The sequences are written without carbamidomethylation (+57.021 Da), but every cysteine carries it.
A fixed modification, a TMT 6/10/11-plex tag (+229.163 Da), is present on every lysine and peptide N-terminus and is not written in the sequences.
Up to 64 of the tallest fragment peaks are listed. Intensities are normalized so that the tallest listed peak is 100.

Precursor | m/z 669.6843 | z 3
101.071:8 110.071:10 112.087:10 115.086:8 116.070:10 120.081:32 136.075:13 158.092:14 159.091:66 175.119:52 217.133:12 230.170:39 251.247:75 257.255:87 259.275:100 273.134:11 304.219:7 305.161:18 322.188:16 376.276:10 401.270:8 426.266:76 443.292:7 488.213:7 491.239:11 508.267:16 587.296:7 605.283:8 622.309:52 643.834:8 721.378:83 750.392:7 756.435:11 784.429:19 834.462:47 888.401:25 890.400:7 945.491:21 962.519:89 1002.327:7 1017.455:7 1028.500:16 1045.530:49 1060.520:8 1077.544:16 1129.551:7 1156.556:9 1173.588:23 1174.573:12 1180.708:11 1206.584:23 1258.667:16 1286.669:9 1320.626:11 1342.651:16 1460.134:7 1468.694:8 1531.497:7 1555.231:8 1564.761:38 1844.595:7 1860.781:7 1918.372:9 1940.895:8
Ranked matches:
1. GRPFNEDQIVNWFR 99%
Calculated monoisotopic mass: 2006.0325 Da | Mass error: -0.7 ppm | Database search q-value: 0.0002 | Protein's organism: Mytilus galloprovincialis | Precursor neutral mass: 2006.031 Da | Order not fixed by the main ion series: G1-R2, P3-F4
What each peak is:
101.071 8 imm. Q
110.071 10 ?
112.087 10 imm. R-NH3
115.086 8 ?
116.070 10 ?
120.081 32 imm. F
136.075 13 ?
158.092 14 y1-NH3
159.091 66 imm. W
175.119 52 y1
217.133 12 ?
230.170 39 tag ion
251.247 75 ?
257.255 87 ?
259.275 100 ?
273.134 11 ?
304.219 7 ?
305.161 18 y2-NH3
322.188 16 y2
376.276 10 ?
401.270 8 ?
426.266 76 b2-NH3
443.292 7 b2
488.213 7 PFNE internal
491.239 11 y3-NH3
508.267 16 y3
587.296 7 b8++
605.283 8 y4-NH3
622.309 52 y4
643.834 8 b9++
721.378 83 y5
750.392 7 b11++
756.435 11 ?
784.429 19 b5-NH3
834.462 47 y6
888.401 25 ?
890.400 7 ?
945.491 21 y7-NH3
962.519 89 y7
1002.327 7 ?
1017.455 7 ?
1028.500 16 b7-NH3
1045.530 49 b7
1060.520 8 y8-NH3
1077.544 16 y8
1129.551 7 ?
1156.556 9 b8-NH3
1173.588 23 b8
1174.573 12 ?
1180.708 11 ?
1206.584 23 y9
1258.667 16 a9
1286.669 9 b9
1320.626 11 y10
1342.651 16 ?
1460.134 7 ?
1468.694 8 ?
1531.497 7 ?
1555.231 8 ?
1564.761 38 y12
1844.595 7 ?
1860.781 7 ?
1918.372 9 ?
1940.895 8 ?

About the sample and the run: Material from Mytilus galloprovincialis was analysed. Experimental condition: run type: fraction series; material: gills; mixed conditions: control, solvent control (acetone) and TDCPP 10 µg/L at 7 and 28 days; extract: high pH reversed-phase peptide fraction; fraction: fraction 7. Enzyme used for proteolysis: trypsin. Run on LTQ Orbitrap Elite.